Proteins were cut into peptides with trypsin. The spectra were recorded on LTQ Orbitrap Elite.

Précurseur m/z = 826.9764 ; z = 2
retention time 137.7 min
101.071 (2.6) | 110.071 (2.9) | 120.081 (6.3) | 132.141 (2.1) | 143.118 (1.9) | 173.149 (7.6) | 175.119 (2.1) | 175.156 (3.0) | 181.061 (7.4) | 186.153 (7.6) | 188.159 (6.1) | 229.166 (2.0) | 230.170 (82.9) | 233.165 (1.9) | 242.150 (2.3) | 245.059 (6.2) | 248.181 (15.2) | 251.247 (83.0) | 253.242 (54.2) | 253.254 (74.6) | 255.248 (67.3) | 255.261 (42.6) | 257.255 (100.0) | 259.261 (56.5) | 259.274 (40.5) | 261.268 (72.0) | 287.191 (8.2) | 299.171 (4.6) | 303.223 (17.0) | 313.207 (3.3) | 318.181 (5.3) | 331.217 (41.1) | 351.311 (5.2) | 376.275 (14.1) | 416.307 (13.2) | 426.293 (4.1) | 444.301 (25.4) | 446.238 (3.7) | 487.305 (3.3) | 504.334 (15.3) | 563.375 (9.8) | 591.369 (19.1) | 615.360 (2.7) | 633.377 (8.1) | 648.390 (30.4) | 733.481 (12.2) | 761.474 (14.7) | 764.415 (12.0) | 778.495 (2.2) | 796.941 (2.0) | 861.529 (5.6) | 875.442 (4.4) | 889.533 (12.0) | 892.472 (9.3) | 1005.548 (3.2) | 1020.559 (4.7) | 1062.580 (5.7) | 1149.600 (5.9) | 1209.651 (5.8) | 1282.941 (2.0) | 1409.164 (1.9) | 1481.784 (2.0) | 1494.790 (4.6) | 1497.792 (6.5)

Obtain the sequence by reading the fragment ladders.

In neutral form, the 2+ precursor at m/z 826.9764 has a mass of 1651.938 Da.

y ladder, read from the C-terminal end, beginning with water plus a proton (19.018):
y1 376.275: +357.257 = K(+229.16)
y2 504.334: +128.059 = Q
y3 633.377: +129.043 = E
y4 764.415: +131.038 = M
y5 892.472: +128.057 = Q
y7 1062.580: +170.108 = a gap consistent with A + V, or G + L/I
y8 1209.651: +147.071 = F
Spacing between the final y ion and MH+: 443.29 = a gap consistent with L/I + T, after taking off the terminal +229.16

b series, read from the N-terminus, beginning at a proton (1.007):
b1 331.217: +330.210 = T with the terminal +229.16
b2 444.301: +113.084 = L/I
b3 591.369: +147.068 = F
b4 648.390: +57.021 = G
b5 761.474: +113.084 = L/I
b6 889.533: +128.059 = Q

Assigned peptide (tmt)-TLFGLQMEQK(tmt), theoretical mass 1651.937 Da. Caveat: nothing in these steps tells L from I.

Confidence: 99%
Assigned peaks: imm(Q) 101.071, imm(F) 120.081, whole tag 230.170, int GLQ 299.171, a1 303.223, int LFG 318.181, b1 331.217, y1 376.275, a2 416.307, b2-H2O 426.293, b2 444.301, int FGLQ 446.238, y2-NH3 487.305, y2 504.334, a3 563.375, b3 591.369, y3-H2O 615.360, y3 633.377, b4 648.390, a5 733.481, b5 761.474, y4 764.415, y5-NH3 875.442, b6 889.533, y5 892.472, y7 1062.580, y8 1209.651